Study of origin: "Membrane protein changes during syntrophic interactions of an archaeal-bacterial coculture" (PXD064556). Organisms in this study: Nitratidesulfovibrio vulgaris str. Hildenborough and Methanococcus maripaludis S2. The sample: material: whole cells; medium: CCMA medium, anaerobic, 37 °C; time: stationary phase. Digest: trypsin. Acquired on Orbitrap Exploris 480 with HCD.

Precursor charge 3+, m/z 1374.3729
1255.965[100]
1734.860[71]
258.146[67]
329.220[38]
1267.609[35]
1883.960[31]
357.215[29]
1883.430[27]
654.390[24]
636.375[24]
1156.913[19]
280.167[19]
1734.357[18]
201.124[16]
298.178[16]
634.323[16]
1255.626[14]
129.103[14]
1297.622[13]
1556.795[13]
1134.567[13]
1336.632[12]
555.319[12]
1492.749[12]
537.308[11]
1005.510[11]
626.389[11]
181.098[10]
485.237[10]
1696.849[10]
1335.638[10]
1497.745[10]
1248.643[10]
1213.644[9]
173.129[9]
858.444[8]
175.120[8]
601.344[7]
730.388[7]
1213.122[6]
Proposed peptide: SLGVPTVPGSDKPIYDELEAEKVAQSLYEFQEQQGIR (confidence 90%)
Chemical formula: C183H286N46O62 | Mass error: +8.0 ppm | Matched intensity: 60% | Protein: biotin carboxylase (DVU_2226, Q729X1) | Residues whose order the peaks leave open: S1-L2, P5-T6, P8-V23, S26-L27, Q33-I36
Peaks accounted for: y1 at 175.120 | y5 at 601.344 | y6 at 730.388 | y7 at 858.444 | y8 at 1005.510 | y9 at 1134.567 | y10 at 1297.622 | y12 at 1497.745 | y14 at 1696.849 | y30^2 at 1734.357 | b2 at 201.124 | b3 at 258.146 | b4 at 357.215 | b6 at 555.319 | b7 at 654.390 | b23^2 at 1213.122 | b24^2 at 1248.643 | b6-18 at 537.308 | b7-18 at 636.375 | a2 at 173.129 | a4 at 329.220 | a7 at 626.389 | internal VPT-18 at 280.167 | internal VPT at 298.178 | internal PGSDK at 485.237 | y30^2 isotope at 1734.860